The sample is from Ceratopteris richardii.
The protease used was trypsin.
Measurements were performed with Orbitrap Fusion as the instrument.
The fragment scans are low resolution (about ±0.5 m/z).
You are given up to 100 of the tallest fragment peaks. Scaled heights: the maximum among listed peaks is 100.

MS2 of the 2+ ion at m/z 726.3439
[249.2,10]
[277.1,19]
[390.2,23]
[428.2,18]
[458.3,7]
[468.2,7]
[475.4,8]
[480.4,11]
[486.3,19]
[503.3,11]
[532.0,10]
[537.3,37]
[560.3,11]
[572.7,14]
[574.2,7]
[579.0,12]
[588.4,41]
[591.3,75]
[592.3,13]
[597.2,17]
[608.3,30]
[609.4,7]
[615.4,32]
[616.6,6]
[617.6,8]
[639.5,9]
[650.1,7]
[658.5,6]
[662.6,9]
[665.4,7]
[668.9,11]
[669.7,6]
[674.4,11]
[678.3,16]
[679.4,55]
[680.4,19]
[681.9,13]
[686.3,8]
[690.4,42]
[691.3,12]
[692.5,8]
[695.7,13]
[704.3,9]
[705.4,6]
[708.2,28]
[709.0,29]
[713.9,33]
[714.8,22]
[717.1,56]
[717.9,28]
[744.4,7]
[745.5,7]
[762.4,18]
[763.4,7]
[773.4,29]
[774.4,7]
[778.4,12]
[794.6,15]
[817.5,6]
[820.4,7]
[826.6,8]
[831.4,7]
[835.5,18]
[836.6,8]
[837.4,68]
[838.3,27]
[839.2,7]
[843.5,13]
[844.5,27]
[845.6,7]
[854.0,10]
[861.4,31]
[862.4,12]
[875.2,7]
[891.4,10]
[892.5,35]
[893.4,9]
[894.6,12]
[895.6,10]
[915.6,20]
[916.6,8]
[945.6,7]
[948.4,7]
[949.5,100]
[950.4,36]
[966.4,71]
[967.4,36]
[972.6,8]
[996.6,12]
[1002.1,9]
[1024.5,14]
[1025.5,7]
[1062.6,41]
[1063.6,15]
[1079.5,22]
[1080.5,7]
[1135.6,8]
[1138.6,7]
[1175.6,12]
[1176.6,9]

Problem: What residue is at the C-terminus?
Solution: Histidine (H)

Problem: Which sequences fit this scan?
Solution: VGDTLEFVYNSAH
Certainty: 99%

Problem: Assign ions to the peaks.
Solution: {"y5": 591.3, "y8": 966.4, "y7": 837.4, "p-H2O++": 717.1, "y6": 690.4, "y8 isotope": 967.4, "b6": 615.4, "b8": 861.4, "y7 isotope": 838.3, "y9": 1079.5, "b5": 486.3, "b7": 762.4, "y4": 428.2, "b9": 1024.5, "y5 isotope": 592.3, "y6 isotope": 691.3, "b8 isotope": 862.4, "b5-H2O": 468.2, "b7-H2O": 744.4, "b10": 1138.6, "y8-H2O": 948.4, "b7 isotope": 763.4, "y7-NH3": 820.4, "a5": 458.3, "y5-NH3": 574.2, "y9 isotope": 1080.5, "b9 isotope": 1025.5}

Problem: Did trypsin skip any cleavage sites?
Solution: It has none.

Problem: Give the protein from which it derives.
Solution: Phytocyanin domain-containing protein (KP509_35G022000, A0A8T2QF54), residues 58 to 70.

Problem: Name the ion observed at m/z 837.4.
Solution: For m/z 837.4, the assignment is y7: the last 7 residues (FVYNSAH), charge 1+.